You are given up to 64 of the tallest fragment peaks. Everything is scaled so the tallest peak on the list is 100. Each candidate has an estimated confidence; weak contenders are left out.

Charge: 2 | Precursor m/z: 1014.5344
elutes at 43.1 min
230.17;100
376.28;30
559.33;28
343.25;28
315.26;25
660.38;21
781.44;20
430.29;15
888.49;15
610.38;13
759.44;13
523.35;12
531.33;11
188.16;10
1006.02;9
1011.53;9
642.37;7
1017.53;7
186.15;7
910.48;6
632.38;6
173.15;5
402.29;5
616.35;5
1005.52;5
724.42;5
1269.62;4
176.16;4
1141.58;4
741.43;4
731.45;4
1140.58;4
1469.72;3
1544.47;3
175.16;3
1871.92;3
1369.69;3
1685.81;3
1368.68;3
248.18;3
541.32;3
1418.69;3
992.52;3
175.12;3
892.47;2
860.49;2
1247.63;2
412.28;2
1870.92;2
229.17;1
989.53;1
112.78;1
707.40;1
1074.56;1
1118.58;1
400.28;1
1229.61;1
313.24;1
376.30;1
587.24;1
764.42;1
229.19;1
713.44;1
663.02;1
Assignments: 230.17 cleaved tag; 315.26 a1; 343.25 b1; 376.28 y1; 402.29 a2; 412.28 b2-H2O; 430.29 b2; 523.35 y2; 531.33 a3; 541.32 b3-H2O; 559.33 b3; 610.38 y3; 632.38 a4; 642.37 b4-H2O; 660.38 b4; 707.40 y4-NH3; 724.42 y4; 731.45 a5; 741.43 b5-H2O; 759.44 b5; 764.42 y5-NH3; 781.44 y5; 860.49 a6; 888.49 b6; 892.47 y6-H2O; 910.48 y6; 989.53 a7; 1005.52 prec-H2O++; 1006.02 prec-NH3++; 1011.53 y7; 1017.53 b7; 1118.58 b8; 1140.58 y8; 1141.58 y8 M+1; 1229.61 b9-H2O; 1247.63 b9; 1269.62 y9; 1368.68 y10; 1369.69 y10 M+1; 1418.69 b11; 1469.72 y11; 1685.81 y13
Candidate: (+229.16)-LSETVEETEGNSFK(+229.16)
P(correct): 0.99
Precursor mass error: +3.8 ppm; Protein match: Titin (Ttn, A2ASS6); Protein positions: 9143-9156; Protein's organism: Mus musculus; Neutral mass: 2027.054 Da

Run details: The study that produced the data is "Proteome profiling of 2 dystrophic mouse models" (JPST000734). The sample material stems from Mus musculus. Conditions of this sample: strain: C57BL/6 background; material: tibialis anterior muscle; health: mixed: healthy and Duchenne muscular dystrophy models; time: 80 weeks of age; multiplexed genotypes: wild type, mdx, mdx52 (3 mice each); fraction: IEF fraction 27. The digestion used trypsin. Acquisition details: instrument Q Exactive, fragmentation HCD.